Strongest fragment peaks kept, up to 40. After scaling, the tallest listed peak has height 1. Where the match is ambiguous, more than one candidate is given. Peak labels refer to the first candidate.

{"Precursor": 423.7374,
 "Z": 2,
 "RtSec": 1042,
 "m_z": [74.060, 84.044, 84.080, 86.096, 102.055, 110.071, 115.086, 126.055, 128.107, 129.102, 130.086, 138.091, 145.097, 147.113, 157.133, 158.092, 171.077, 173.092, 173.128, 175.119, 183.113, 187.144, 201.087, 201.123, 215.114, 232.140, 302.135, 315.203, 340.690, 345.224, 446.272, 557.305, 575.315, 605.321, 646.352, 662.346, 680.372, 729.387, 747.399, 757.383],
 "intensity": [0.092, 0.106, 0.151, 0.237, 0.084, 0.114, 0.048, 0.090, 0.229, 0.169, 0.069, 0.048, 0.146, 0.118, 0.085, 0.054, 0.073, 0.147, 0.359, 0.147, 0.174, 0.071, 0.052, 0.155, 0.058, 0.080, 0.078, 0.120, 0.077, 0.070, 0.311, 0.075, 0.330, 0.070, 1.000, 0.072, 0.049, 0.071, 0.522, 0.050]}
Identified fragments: 646.352 is y6+ | 747.399 is y7+ | 173.128 is a2+ | 575.315 is y5+ | 446.272 is y4+ | 86.096 is imm. L/I | 183.113 is b2-H2O+ | 201.123 is b2+ | 173.092 is int(TA) | 175.119 is y1+ | 145.097 is int(TA-CO) | 84.044 is imm. E-H2O | 74.060 is imm. T | 102.055 is imm. E | 232.140 is y2+ | 302.135 is int(TAE) | 557.305 is y5-H2O+ | 729.387 is y7-H2O+ | 345.224 is y3+ | 215.114 is y2-NH3+ | 158.092 is y1-NH3+ | 201.087 is int(AE)
Suggested sequence: VTAETLGR
Reliability: high, 99%
Modifications: none; Formula: C35H63N11O13; Calculated monoisotopic mass: 845.4607 Da; Explained intensity: 72%; Cleavages seen: 7 of 7; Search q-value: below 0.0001

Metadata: organism=Toxoplasma gondii ME49. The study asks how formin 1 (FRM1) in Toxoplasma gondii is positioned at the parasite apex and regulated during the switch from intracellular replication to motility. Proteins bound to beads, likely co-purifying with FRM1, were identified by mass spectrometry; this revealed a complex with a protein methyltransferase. Sample conditions: strain: ME49; extract: in-gel tryptic digest. The protease here was trypsin. The mass spectrometer was Orbitrap Eclipse.